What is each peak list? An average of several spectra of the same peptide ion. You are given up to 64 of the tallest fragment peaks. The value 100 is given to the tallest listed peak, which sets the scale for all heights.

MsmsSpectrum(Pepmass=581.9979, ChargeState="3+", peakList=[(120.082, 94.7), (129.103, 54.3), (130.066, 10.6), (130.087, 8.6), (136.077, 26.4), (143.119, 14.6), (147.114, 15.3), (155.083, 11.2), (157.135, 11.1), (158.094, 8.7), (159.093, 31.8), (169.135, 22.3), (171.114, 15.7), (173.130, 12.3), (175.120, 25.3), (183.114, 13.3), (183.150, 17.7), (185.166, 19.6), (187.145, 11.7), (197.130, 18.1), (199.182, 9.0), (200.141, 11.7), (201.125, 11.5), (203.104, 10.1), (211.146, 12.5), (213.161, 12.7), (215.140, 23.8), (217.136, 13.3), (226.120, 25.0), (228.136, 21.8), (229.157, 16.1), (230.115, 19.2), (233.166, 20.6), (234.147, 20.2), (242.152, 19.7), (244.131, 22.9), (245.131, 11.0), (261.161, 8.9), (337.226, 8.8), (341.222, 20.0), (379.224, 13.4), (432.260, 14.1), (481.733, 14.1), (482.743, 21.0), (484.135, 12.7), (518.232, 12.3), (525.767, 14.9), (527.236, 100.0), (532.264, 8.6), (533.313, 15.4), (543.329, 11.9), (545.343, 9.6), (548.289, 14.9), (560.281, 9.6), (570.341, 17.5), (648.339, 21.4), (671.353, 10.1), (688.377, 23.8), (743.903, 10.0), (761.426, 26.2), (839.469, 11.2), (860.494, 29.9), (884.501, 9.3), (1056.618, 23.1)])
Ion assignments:
120.082	F immonium
129.103	y1-H2O
130.087	y1-NH3
147.114	y1
159.093	W immonium
200.141	a2
228.136	b2
234.147	y2
533.313	y4
648.339	y5
671.353	b6-NH3
688.377	b6
761.426	y6
860.494	y7
884.501	b8
1056.618	y9
Best candidate: LNANKFPVVIDWLSK [firm, 99%]
Formula: C83H130N20O21 | Share of listed intensity explained: 34% | Residues the ladder does not order: L1-N2, A3-F6, P7-V8, W12-L13

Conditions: Sample from Escherichia coli. The peptide ions were fragmented by HCD.